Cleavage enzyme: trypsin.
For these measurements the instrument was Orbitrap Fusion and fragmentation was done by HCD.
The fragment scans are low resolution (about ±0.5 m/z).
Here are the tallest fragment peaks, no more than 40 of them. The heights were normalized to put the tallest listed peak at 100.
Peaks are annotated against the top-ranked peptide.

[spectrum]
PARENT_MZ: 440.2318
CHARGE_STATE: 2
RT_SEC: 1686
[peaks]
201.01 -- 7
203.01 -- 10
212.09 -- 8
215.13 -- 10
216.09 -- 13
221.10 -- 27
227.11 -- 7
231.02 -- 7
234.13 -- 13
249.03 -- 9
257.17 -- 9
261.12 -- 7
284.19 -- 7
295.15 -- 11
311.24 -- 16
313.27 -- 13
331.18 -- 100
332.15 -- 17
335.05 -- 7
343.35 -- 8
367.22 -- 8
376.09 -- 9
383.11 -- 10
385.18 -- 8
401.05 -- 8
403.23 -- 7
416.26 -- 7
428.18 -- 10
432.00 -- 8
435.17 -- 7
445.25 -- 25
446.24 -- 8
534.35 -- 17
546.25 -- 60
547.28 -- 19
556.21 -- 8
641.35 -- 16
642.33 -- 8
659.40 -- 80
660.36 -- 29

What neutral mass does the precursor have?
M = (m/z − 1.00728) × 2 = 878.449 Da.

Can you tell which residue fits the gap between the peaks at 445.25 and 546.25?
With a residue mass of 101.05, threonine (T) matches the gap of 101.00.

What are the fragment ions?
234.13 y(2)
331.18 y(3)
445.25 y(4)
546.25 y(5)
659.40 y(6)
221.10 b(2)
435.17 b(4)
216.09 y(2)-H2O
428.18 y(4)-NH3
641.35 y(6)-H2O
203.01 b(2)-H2O
446.24 y(4) M+1
547.28 y(5) M+1
660.36 y(6) M+1

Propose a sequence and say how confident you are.
GYLTNPSK
Est. probability: 0.99
Competing matches: none in contention